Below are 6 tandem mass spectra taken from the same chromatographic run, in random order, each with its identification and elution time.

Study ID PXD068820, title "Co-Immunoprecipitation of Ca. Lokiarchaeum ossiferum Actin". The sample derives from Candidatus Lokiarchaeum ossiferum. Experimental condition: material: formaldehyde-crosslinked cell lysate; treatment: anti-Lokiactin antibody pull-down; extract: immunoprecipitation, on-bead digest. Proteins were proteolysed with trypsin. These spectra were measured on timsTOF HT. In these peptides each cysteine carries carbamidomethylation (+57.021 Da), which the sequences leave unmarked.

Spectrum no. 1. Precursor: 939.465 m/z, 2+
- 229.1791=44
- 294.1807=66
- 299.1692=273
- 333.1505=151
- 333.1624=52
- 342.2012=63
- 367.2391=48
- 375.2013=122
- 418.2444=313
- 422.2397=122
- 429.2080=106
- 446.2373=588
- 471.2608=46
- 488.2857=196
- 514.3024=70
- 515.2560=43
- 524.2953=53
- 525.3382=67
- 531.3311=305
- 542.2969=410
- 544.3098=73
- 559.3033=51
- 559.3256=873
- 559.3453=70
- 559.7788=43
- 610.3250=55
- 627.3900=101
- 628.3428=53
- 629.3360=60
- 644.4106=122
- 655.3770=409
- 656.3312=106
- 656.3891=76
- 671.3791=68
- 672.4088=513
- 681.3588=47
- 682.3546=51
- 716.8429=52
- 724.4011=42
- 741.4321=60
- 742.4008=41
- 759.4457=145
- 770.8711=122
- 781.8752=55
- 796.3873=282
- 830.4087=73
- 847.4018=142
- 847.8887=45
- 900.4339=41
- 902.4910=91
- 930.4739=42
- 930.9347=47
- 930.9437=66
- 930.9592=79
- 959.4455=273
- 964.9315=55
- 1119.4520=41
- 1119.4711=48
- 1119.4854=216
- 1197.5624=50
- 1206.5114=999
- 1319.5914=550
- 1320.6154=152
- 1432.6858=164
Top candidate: IANFLISCYDASTGAFK (0.99)
Marked peaks: 294.1807 y2, 299.1692 b3, 375.2013 internal-NFL, 418.2444 a4, 422.2397 y4, 429.2080 b4-NH3, 446.2373 b4, 488.2857 internal-NFLI, 531.3311 a5, 542.2969 b5-NH3, 559.3256 b5, 610.3250 y6, 644.4106 a6, 655.3770 b6-NH3, 672.4088 b6, 681.3588 y7, 716.8429 y13++, 741.4321 b7-H2O, 742.4008 b7-NH3, 759.4457 b7, 781.8752 y14-NH3++, 796.3873 y8, 847.4018 y15++, 930.9437 parent-NH3++, 959.4455 y9, 1119.4711 y10, 1197.5624 b10, 1206.5114 y11, 1319.5914 y12, 1432.6858 y13
Recorded at 55.2 min

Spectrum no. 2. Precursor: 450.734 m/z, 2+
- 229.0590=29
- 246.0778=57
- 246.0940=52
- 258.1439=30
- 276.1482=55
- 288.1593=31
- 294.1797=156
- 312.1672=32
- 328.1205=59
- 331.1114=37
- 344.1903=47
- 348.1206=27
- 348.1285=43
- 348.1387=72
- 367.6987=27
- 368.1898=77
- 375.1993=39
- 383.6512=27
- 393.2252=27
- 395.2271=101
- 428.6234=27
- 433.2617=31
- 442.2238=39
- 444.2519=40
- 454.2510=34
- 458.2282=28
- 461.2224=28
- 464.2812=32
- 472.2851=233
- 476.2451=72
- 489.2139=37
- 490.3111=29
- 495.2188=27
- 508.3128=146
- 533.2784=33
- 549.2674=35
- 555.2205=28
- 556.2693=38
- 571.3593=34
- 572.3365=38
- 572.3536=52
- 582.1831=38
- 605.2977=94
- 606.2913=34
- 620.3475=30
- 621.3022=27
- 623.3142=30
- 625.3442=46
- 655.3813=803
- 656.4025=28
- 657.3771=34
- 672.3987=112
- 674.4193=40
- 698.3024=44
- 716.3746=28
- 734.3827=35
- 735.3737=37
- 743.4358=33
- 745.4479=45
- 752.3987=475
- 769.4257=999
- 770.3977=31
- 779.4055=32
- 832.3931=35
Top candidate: MNFLTFK (0.99)
Marked peaks: 246.0940 b2, 294.1797 y2, 395.2271 y3, 442.2238 parent-NH3++, 489.2139 b4-NH3, 490.3111 y4-H2O, 508.3128 y4, 655.3813 y5, 752.3987 y6-NH3, 769.4257 y6
Recorded at 48.1 min

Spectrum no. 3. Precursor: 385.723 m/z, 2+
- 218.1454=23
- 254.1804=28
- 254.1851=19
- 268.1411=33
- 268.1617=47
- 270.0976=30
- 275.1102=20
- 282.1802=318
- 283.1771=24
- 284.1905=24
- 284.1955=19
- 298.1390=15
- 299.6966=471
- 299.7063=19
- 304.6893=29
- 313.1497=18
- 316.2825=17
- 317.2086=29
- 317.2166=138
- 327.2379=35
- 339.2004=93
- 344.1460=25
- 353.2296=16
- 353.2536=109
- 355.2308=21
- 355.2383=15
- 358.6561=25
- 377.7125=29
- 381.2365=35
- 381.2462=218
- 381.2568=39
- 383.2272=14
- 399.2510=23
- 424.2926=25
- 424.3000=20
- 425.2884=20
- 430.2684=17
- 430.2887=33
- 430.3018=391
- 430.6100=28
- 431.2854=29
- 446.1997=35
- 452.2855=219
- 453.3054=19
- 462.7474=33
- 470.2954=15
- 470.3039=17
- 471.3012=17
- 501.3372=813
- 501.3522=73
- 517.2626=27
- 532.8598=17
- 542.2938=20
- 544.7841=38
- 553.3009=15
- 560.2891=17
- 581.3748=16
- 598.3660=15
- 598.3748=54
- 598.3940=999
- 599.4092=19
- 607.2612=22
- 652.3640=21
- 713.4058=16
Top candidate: GDPALVAK (0.99)
Marked peaks: 282.1802 internal-PAL, 284.1955 internal-ALV, 299.6966 y6++, 317.2166 y3, 355.2308 internal-ALVA, 381.2462 internal-PALV, 430.3018 y4, 452.2855 internal-PALVA, 501.3372 y5, 553.3009 b6, 581.3748 y6-NH3, 598.3940 y6, 713.4058 y7
Recorded at 21.2 min

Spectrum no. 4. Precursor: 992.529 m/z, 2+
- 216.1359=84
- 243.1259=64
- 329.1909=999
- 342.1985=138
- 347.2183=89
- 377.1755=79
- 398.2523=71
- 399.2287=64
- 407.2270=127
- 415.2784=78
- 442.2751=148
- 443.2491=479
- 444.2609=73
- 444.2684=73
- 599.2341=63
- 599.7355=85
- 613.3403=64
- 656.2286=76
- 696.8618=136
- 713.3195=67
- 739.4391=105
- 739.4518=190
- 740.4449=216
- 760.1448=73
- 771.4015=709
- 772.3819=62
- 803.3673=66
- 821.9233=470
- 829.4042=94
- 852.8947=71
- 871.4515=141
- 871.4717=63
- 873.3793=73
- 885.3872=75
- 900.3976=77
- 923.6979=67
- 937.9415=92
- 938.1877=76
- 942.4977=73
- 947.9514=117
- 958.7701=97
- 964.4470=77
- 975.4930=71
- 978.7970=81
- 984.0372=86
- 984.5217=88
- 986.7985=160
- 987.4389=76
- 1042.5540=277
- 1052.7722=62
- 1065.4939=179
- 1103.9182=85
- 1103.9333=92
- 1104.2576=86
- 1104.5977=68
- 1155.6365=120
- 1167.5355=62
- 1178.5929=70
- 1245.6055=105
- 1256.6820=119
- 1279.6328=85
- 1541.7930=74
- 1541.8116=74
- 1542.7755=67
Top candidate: EIVTPGMTLSTDPSLIPGR (0.99)
Marked peaks: 329.1909 y3, 342.1985 b3, 442.2751 y4, 443.2491 b4, 739.4518 y7, 771.4015 y15++, 821.9233 y16++, 829.4042 b8, 871.4515 y17++, 942.4977 b9, 1042.5540 y10, 1155.6365 y11, 1245.6055 b12, 1256.6820 y12, 1541.7930 y15, 1542.7755 b15
Recorded at 53.3 min

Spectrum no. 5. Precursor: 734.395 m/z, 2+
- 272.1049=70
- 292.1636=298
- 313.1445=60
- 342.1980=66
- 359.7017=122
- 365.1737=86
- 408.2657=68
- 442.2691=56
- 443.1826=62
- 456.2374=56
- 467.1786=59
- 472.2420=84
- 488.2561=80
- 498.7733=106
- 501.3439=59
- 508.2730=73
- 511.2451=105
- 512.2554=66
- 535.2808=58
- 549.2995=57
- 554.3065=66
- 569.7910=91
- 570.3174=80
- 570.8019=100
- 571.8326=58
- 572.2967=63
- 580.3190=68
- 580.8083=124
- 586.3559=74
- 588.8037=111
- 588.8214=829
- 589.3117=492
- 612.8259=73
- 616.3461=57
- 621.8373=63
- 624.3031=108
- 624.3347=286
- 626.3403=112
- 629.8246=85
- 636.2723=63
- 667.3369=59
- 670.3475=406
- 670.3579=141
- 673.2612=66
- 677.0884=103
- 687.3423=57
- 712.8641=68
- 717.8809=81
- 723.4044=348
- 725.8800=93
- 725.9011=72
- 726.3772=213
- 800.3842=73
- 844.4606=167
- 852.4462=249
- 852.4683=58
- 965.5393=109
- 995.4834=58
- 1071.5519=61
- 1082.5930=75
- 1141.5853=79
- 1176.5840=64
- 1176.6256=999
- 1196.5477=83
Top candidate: KYPNLEVLNSYK (0.99)
Marked peaks: 292.1636 b2, 570.8019 b10-H2O++, 588.8214 y10++, 616.3461 b5, 624.3347 y5, 670.3475 y11++, 723.4044 y6, 725.8800 parent-NH3++, 844.4606 b7, 852.4462 y7, 965.5393 y8, 1141.5853 b10-NH3, 1176.6256 y10
Recorded at 40.2 min

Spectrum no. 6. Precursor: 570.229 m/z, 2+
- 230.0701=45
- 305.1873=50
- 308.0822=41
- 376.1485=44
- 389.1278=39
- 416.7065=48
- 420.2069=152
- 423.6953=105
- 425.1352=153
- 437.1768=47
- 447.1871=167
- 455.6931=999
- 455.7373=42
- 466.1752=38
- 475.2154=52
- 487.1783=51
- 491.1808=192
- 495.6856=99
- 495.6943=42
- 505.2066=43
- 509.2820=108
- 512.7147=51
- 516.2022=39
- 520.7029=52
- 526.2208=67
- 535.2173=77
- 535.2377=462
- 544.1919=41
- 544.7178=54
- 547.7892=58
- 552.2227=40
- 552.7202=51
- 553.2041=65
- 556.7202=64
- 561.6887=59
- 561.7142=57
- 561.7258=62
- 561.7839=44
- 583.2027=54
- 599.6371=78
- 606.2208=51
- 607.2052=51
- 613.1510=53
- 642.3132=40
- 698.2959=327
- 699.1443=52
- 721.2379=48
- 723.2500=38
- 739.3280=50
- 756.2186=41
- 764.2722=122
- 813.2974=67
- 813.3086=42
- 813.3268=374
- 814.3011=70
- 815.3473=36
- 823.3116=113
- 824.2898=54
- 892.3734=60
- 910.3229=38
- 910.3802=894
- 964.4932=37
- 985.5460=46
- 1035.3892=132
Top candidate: DNPDYDDSAK (0.99)
Marked peaks: 376.1485 internal-PDY, 389.1278 internal-DDSA, 420.2069 y4, 425.1352 b4-NH3, 455.6931 y8++, 491.1808 internal-PDYD, 512.7147 y9++, 535.2377 y5, 561.7142 parent-NH3++, 698.2959 y6, 813.3268 y7, 892.3734 y8-H2O, 910.3802 y8
Recorded at 15.0 min